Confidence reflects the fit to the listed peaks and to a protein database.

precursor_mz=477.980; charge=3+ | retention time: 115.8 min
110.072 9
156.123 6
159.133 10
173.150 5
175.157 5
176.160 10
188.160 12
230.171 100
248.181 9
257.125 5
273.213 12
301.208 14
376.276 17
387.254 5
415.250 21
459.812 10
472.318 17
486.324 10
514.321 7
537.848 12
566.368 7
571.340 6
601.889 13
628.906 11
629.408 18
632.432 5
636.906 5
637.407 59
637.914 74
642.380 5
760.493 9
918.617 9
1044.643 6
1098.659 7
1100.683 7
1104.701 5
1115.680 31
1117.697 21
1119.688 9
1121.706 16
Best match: [TMT6plex]-ANVGAGK[TMT6plex]K[TMT6plex]
Probability: 99%
Modifications: a TMT 6/10/11-plex tag on the N-terminus, a TMT 6/10/11-plex tag on K7 and a TMT 6/10/11-plex tag on K8
Calculated mass: 1430.9178 Da
Explained intensity: 36%
Bonds covered: 6 of 7
Taxon: Mus musculus
Order not fixed by the main ion series: G6-K7
Peak identities:
* 376.28 = y1
* 918.62 = y5
* 459.81 = y5^2
* 566.37 = y7^2
* 301.21 = b1
* 415.25 = b2
* 514.32 = b3
* 571.34 = b4
* 642.38 = b5
* 273.21 = a1
* 387.25 = a2
* 486.32 = a3
* 230.17 = cleaved tag

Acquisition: Organism(s): Mus musculus. The protease here was trypsin. Instrument: LTQ Orbitrap Elite; fragmentation: HCD.